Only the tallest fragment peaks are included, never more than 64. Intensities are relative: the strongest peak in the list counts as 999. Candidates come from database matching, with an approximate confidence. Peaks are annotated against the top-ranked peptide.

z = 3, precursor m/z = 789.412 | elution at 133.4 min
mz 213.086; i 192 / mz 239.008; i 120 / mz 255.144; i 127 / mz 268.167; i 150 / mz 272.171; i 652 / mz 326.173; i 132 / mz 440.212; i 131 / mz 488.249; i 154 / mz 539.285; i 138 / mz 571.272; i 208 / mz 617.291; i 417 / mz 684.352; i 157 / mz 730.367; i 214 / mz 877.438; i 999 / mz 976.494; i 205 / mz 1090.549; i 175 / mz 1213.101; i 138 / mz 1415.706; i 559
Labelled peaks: 272.17 -> y2+; 488.25 -> y4+; 617.29 -> y5+; 730.37 -> y6+; 877.44 -> y7+; 976.49 -> y8+; 1090.55 -> y9+; 1415.71 -> y12+; 571.27 -> b6+; 684.35 -> b7+; 255.14 -> y2-NH3+; 213.09 -> int PD; 268.17 -> int LPG; 440.21 -> int PDLN
Match: AAVEAELPGIPDLNVFLESEPR
Chance of being right: 90%
Modified residues: none
Molecular formula: C106H168N26O35
Monoisotopic mass: 2365.2165 Da
Cleavages seen: 10 of 21
Measured neutral mass: 2365.214 Da

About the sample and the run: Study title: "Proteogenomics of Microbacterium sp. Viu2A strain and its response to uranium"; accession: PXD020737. The sample was prepared from Microbacterium sp. Recorded for this sample: strain: Viu2A. Protein digestion was performed with trypsin. Instrument: Q Exactive HF.